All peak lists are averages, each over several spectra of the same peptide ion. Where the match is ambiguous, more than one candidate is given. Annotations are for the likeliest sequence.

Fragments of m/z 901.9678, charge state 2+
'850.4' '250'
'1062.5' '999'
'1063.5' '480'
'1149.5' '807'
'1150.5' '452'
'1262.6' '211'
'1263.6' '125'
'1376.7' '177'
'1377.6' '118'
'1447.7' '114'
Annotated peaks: 850.4 y7 | 1062.5 y9 | 1149.5 y10 | 1262.6 y11 | 1376.7 y12 | 1447.7 y13 | 1063.5 y9 isotope | 1150.5 y10 isotope | 1263.6 y11 isotope | 1377.6 y12 isotope
Likeliest peptide: LLEANLSPDLFQEASR [very likely, 90%]
Chemical formula: C79H127N21O27
Theoretical neutral mass: 1801.9210 Da
Share of listed intensity explained: 100%
Cleavages seen: 6 of 15

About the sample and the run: Material from Zea mays was analysed. Spectra were acquired by HCD fragmentation. Fragment masses are of low resolution, good to about 0.5 m/z.